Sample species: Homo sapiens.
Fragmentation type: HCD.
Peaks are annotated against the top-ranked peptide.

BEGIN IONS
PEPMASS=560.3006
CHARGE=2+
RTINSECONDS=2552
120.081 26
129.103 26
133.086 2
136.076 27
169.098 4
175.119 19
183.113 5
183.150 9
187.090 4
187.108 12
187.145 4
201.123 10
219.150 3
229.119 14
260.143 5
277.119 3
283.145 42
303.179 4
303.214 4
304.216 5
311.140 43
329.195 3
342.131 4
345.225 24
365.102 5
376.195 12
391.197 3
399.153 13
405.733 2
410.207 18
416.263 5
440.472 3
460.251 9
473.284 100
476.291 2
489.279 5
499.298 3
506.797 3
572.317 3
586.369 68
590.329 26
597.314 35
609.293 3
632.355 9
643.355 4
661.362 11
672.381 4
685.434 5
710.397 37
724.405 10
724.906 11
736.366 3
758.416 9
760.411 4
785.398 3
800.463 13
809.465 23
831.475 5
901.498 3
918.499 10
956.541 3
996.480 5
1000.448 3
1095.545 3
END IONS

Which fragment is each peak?
175.119 -> y1, 345.225 -> y3, 460.251 -> y4, 597.314 -> y5, 710.397 -> y6, 809.465 -> y7, 956.541 -> y8, 311.140 -> b2, 410.207 -> b3, 283.145 -> a2, 120.081 -> imm. F, 136.076 -> imm. Y

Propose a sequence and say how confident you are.
YFVLHDGLR, 99%

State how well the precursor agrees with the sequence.
With a calculated m/z of 560.3009, the error comes to -0.6 ppm.

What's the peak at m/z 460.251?
The identity of the m/z 460.251 peak is y4: the last 4 residues (DGLR), charge 1+.

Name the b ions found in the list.
b2 and b3.